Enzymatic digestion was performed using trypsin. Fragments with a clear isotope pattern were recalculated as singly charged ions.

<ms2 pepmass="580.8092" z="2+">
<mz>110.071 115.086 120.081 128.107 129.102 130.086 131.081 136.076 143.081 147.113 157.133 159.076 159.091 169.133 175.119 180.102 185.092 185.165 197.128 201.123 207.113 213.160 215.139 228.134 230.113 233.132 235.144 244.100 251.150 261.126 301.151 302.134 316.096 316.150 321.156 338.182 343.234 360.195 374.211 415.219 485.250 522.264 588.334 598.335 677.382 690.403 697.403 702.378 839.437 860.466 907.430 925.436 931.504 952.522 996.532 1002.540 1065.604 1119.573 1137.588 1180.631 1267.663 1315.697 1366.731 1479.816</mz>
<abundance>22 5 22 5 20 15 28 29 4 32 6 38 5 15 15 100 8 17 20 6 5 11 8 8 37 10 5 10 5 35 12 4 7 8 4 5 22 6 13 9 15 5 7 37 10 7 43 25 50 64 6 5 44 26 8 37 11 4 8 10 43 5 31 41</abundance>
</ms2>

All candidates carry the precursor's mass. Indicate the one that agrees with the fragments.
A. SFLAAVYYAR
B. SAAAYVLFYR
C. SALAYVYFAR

B.

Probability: 99%
Ion assignments: {"860.466": "y(6)", "931.504": "y(7)", "697.403": "y(5)", "159.076": "b(2)", "598.335": "y(4)", "1002.540": "y(8)", "230.113": "b(3)", "136.076": "Y immonium", "131.081": "a(2)", "120.081": "F immonium", "175.119": "y(1)", "485.250": "y(3)", "301.151": "b(4)", "338.182": "y(2)", "321.156": "y(2)-NH3"}